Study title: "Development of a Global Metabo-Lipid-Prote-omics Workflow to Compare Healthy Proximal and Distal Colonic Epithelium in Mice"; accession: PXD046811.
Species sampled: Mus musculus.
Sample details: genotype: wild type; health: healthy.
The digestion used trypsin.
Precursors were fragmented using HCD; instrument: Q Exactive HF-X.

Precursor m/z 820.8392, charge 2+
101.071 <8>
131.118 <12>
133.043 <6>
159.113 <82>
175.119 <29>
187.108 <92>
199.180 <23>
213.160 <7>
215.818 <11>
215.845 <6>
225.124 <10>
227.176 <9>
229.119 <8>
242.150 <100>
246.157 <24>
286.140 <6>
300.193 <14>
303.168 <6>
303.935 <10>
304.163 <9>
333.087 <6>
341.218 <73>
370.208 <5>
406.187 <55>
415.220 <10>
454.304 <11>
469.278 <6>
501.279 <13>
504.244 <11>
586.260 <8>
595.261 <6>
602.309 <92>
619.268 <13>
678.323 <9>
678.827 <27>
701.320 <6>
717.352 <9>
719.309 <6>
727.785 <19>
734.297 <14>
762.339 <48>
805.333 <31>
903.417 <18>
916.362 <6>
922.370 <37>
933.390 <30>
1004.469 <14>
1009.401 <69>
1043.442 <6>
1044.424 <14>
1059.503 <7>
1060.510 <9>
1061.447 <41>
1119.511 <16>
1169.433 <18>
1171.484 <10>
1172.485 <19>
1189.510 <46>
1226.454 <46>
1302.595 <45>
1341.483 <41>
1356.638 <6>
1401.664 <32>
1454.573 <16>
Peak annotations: 133.043 is imm. C(cam), 159.113 is a(2), 175.119 is y(1), 187.108 is b(2), 213.160 is int(VL), 229.119 is int(LD), 246.157 is y(2), 286.140 is int(LDG), 300.193 is b(3), 333.087 is int(DGC[+57.0215]), 406.187 is y(3), 415.220 is b(4), 602.309 is y(5), 719.309 is b(7), 727.785 is y(12)²⁺, 762.339 is y(6), 922.370 is y(7), 1009.401 is y(8), 1169.433 is y(9), 1226.454 is y(10), 1341.483 is y(11), 1454.573 is y(12)
First choice: SVLDGC[+57.0215]SC[+57.0215]C[+57.0215]PVC[+57.0215]AR, probability 0.99
Modified residues: carbamidomethylation on C6, carbamidomethylation on C8, carbamidomethylation on C9 and carbamidomethylation on C12
Monoisotopic mass: 1639.6575 Da
Cleavages seen: 11 of 13
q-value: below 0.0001
Organism: Mus musculus
Observed mass: 1639.664 Da